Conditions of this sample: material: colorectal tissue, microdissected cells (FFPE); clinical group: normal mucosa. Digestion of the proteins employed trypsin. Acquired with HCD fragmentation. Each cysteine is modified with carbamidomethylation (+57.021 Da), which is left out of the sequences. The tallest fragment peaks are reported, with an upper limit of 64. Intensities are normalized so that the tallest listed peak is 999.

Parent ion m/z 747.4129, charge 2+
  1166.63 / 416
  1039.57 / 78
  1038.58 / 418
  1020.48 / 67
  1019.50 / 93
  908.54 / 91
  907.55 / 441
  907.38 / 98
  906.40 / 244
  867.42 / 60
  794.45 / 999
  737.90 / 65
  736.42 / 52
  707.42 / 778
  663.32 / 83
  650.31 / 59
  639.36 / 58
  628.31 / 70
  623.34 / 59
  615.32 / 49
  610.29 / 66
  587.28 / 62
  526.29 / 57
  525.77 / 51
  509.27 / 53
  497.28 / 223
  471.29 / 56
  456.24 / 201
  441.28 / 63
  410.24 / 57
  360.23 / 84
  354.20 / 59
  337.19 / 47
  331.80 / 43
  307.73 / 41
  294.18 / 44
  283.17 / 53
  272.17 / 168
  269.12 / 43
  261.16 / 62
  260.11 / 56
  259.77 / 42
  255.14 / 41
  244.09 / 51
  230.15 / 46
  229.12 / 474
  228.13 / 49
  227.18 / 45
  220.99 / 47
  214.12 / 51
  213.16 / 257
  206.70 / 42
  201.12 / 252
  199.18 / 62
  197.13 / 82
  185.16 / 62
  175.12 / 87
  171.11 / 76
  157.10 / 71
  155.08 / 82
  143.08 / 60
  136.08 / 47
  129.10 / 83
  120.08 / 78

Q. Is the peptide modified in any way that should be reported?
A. None.

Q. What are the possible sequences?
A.
1) DLVGAMLSPLPQPR | 99%

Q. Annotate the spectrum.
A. 175.12 [y_1] | 272.17 [y_2] | 497.28 [y_4] | 707.42 [y_6] | 794.45 [y_7] | 1038.58 [y_9] | 1166.63 [y_11] | 229.12 [b_2] | 456.24 [b_5] | 587.28 [b_6] | 201.12 [a_2] | 129.10 [internal VG-CO] | 157.10 [internal VG] | 185.16 [internal LV-CO] | 213.16 [internal LV] | 228.13 [internal VGA] | 260.11 [internal GAM]